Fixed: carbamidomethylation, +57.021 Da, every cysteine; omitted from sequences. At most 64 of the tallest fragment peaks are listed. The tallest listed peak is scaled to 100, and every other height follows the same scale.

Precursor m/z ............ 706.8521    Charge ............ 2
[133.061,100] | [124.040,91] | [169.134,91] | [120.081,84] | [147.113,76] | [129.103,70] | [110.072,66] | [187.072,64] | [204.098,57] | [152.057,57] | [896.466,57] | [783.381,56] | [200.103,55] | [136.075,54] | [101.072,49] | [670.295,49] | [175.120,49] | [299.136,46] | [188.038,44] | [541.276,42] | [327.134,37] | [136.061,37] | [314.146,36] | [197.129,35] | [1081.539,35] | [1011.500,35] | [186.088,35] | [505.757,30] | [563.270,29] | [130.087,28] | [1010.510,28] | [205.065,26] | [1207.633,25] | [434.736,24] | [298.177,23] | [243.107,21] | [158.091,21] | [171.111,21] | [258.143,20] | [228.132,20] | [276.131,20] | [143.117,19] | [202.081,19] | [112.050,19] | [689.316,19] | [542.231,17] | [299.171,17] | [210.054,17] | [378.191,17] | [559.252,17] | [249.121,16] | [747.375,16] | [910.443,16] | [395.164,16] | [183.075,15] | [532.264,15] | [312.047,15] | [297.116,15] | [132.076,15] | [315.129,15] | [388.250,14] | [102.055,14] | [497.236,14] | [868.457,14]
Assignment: FQEHQLLNAQAN
Confidence: very high, 99%
Mods: none; Chemical formula: C61H93N19O20; Calculated monoisotopic mass: 1411.6844 Da; Protein match: Mitochondrial import inner membrane translocase subunit Tim9 (tin-9.1, Q17754); Organism: Caenorhabditis elegans; Specificity: one end was not made by the enzyme; Order not fixed by the main ion series: F1-Q2, E3-H4
Labelled peaks: 133.061 y(1); 204.098 y(2); 276.131 b(2); 542.231 b(4); 670.295 b(5); 783.381 b(6); 896.466 b(7); 1010.510 b(8); 505.757 b(8)^2; 1081.539 b(9); 541.276 b(9)^2; 186.088 y(2)-18; 187.072 y(2)-17; 314.146 y(3)-18; 315.129 y(3)-17; 497.236 b(8)-17^2; 532.264 b(9)-18^2; 299.171 int. LNA; 395.164 int. QEH; 101.072 imm. Q; 102.055 imm. E; 110.072 imm. H; 120.081 imm. F

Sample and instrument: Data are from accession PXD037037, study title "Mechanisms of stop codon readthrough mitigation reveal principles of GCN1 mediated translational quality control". The study's record names Caenorhabditis elegans and Homo sapiens. The protease here was trypsin. Which instrument and fragmentation? Q Exactive HF and HCD.